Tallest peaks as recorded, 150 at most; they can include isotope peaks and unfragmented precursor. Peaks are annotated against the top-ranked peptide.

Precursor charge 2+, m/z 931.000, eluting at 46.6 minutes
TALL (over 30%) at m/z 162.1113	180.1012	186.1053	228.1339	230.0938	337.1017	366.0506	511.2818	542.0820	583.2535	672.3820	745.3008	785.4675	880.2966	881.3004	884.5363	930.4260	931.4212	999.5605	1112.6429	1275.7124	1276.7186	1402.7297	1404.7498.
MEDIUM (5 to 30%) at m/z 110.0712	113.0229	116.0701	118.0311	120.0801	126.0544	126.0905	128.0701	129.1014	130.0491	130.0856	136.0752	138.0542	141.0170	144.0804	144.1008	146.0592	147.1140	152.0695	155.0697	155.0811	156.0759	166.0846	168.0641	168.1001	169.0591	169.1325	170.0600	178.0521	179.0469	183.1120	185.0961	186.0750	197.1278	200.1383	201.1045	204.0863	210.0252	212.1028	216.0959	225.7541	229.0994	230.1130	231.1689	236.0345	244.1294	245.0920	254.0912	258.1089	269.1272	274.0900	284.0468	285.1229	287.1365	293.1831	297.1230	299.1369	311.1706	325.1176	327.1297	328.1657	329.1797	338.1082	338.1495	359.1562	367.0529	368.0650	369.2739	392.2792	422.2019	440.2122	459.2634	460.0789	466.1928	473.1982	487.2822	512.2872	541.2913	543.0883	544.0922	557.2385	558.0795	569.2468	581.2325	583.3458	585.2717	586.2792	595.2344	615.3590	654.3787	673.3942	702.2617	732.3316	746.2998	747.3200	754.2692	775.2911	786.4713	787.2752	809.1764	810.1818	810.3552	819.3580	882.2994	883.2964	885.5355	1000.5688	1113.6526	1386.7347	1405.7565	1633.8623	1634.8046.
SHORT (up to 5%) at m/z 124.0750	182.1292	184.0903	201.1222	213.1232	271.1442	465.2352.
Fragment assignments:
mz,ion
231.1689,y2
459.2634,y4
615.3590,y5
672.3820,y6
785.4675,y7
884.5363,y8
999.5605,y9
1112.6429,y10
1275.7124,y11
1404.7498,y12
1633.8623,y14
228.1339,b2
329.1797,b3
586.2792,b5
1402.7297,b12
1386.7347,y12-H2O
311.1706,b3-H2O
440.2122,b4-NH3
569.2468,b5-NH3
200.1383,a2
328.1657,int. PMV
359.1562,int. TQE
473.1982,int. NTQE
136.0752,imm Y
786.4713,y7 13C
885.5355,y8 13C
1000.5688,y9 13C
1113.6526,y10 13C
1276.7186,y11 13C
1405.7565,y12 13C
Rank 1: INTQEYLDVLGRPMVL
Confidence: almost certain, 99%
Other contenders: none close
PTMs: none
Molecular formula: C83H137N21O25S
Calculated mass: 1859.9815 Da
Bonds covered: 12 of 15

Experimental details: The sample under study is from Homo sapiens. Sample details: material: urine; clinical group: healthy; extract: endogenous peptide fraction (ultrafiltrate); fraction: fraction 6; method: LC-MS/MS, Q Exactive. Fragmentation was done with HCD.